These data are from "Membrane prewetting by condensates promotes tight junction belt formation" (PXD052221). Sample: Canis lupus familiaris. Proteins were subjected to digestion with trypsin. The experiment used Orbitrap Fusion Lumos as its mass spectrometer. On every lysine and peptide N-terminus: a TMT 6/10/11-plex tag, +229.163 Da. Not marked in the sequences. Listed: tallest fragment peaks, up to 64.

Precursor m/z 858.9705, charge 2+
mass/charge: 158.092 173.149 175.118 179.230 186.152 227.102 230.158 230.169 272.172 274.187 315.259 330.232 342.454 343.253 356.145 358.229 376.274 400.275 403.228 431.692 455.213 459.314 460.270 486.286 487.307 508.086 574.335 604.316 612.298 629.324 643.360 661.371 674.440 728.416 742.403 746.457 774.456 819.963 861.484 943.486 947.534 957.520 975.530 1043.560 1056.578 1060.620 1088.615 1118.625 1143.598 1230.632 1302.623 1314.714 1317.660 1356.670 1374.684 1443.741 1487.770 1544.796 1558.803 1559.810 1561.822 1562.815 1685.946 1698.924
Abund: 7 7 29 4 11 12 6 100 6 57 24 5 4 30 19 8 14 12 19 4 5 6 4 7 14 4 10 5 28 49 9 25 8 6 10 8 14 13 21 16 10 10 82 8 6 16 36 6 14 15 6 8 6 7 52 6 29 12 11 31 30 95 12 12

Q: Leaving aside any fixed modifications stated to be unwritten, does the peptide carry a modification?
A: Nope.

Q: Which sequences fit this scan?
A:
  LGSSSLSNIPEEVR: 99%

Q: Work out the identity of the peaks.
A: y1-NH3 158.092 | y1 175.118 | int. PE 227.102 | whole tag 230.169 | y2 274.187 | a1 315.259 | b1 343.253 | int. PEE 356.145 | b2 400.275 | y3 403.228 | int. PEEV 455.213 | a3 459.314 | b3 487.307 | b4 574.335 | y5-NH3 612.298 | y5 629.324 | b5-H2O 643.360 | b5 661.371 | y6 742.403 | a6 746.457 | b6 774.456 | b7 861.484 | y8 943.486 | a8 947.534 | b8-H2O 957.520 | b8 975.530 | y9 1056.578 | a9 1060.620 | b9 1088.615 | y10 1143.598 | y11 1230.632 | b11 1314.714 | y12 1317.660 | y13-H2O 1356.670 | y13 1374.684 | b12 1443.741

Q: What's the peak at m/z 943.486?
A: That peak, m/z 943.486, is y8: the last 8 residues (SNIPEEVR), charge 1+.